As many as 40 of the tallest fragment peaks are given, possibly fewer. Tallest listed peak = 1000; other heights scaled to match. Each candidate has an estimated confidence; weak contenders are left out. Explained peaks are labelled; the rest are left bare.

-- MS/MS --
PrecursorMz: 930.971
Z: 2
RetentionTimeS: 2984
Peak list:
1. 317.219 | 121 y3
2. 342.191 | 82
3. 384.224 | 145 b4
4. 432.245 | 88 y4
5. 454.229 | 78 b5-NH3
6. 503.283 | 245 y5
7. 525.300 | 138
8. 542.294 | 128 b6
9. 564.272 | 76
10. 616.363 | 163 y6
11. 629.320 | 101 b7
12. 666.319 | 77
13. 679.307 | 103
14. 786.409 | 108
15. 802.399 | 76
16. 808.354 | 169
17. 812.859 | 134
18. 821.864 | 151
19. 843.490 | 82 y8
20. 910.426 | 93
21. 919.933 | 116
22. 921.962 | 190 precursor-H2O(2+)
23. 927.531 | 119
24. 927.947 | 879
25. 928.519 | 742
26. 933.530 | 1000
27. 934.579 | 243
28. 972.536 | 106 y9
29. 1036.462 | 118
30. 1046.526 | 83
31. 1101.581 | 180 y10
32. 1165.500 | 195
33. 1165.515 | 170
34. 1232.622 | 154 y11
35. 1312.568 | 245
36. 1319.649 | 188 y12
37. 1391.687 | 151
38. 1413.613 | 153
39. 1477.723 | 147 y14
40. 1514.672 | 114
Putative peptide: ALAQSASMEEQVIADGLK 99%
Mods: none | Calculated monoisotopic mass: 1859.9299 Da | Bonds covered: 10 of 17 | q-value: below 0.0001 | Observed mass: 1859.927 Da | Order not fixed by the main ion series: A1-Q4, S5-A6, Q11-V12, G16-K18

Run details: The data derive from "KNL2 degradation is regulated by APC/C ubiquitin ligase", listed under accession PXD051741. Sample from Arabidopsis thaliana. Recorded for this sample: extract: IgG bead affinity purification, in-gel tryptic digest. Proteolysis: trypsin. Recorded on maXis.